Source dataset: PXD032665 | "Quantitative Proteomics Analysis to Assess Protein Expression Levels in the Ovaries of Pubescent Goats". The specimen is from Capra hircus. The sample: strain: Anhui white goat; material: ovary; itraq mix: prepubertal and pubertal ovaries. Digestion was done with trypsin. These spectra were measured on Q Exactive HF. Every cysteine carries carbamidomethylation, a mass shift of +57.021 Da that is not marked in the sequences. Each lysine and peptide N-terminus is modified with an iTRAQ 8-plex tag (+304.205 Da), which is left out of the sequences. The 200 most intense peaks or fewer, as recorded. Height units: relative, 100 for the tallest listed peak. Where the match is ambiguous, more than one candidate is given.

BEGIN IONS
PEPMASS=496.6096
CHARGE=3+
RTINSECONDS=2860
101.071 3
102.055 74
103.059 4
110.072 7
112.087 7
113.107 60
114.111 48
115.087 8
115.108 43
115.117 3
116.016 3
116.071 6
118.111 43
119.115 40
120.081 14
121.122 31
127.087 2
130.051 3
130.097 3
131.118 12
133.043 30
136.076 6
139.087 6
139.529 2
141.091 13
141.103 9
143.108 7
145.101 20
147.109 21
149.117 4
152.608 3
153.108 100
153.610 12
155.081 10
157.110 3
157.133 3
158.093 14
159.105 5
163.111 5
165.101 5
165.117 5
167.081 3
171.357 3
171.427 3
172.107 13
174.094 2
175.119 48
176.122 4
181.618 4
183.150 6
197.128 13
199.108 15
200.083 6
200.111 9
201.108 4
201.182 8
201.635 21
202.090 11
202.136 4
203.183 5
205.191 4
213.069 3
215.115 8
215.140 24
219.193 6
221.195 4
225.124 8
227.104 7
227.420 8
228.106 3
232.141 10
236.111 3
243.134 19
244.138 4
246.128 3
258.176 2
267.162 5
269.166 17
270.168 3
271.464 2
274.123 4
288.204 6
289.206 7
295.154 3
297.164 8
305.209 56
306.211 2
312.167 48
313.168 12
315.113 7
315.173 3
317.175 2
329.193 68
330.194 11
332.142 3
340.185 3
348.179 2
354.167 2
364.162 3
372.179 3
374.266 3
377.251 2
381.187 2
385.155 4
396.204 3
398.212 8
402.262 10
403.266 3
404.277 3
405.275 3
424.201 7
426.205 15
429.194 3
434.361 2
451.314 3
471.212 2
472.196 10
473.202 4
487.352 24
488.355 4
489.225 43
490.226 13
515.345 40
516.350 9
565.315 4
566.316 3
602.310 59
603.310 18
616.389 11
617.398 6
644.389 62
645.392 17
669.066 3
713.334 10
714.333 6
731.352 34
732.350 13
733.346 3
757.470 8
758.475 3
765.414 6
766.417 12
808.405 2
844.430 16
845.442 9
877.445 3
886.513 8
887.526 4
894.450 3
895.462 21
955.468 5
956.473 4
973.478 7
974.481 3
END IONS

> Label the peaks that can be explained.
175.12 (y1+ +R); 232.14 (y2+ +G); 329.19 (y3+ +P); 165.10 (y3++); 489.23 (y4+ +C); 602.31 (y5+ +L); 731.35 (y6+ +E); 844.43 (y7+ +L); 973.48 (y8+ +E); 402.26 (b1+ +P); 515.35 (b2+ +L); 644.39 (b3+ +E); 757.47 (b4+ +L); 886.51 (b5+ +E); 157.11 (y1-H2O+); 158.09 (y1-NH3+); 215.12 (y2-NH3+); 312.17 (y3-NH3+); 471.21 (y4-H2O+); 472.20 (y4-NH3+); 713.33 (y6-H2O+); 955.47 (y8-H2O+); 374.27 (a1+); 487.35 (a2+); 616.39 (a3+); 127.09 (internal PG-CO); 155.08 (internal PG); 215.14 (internal LE-CO); 225.12 (internal LE-H2O); 243.13 (internal LE); 246.13 (internal LC-CO); 274.12 (internal LC); 315.11 (internal CPG); 354.17 (internal ELE-H2O); 372.18 (internal ELE); 102.06 (imm(E)); 112.09 (imm(R-NH3)); 133.04 (imm(C(cam))); 113.11 (reporter); 114.11 (reporter); 115.11 (reporter); 115.12 (reporter); 118.11 (reporter); 119.12 (reporter); 121.12 (reporter); 103.06 (imm(E) M+1); 176.12 (y1+ M+1); 244.14 (internal LE M+1); 313.17 (y3-NH3+ M+1); 330.19 (y3+ M+1); 403.27 (b1+ M+1); 473.20 (y4-NH3+ M+1); 488.36 (a2+ M+1); 490.23 (y4+ M+1); 516.35 (b2+ M+1); 603.31 (y5+ M+1); 617.40 (a3+ M+1); 645.39 (b3+ M+1); 714.33 (y6-H2O+ M+1); 732.35 (y6+ M+1); 758.48 (b4+ M+1); 956.47 (y8-H2O+ M+1); 974.48 (y8+ M+1)

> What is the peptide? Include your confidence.
PLELELCPGR (confidence 99%)

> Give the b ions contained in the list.
b1, b2, b3, b4 and b5.

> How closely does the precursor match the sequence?
Calc. m/z 496.6113, error -3.4 ppm.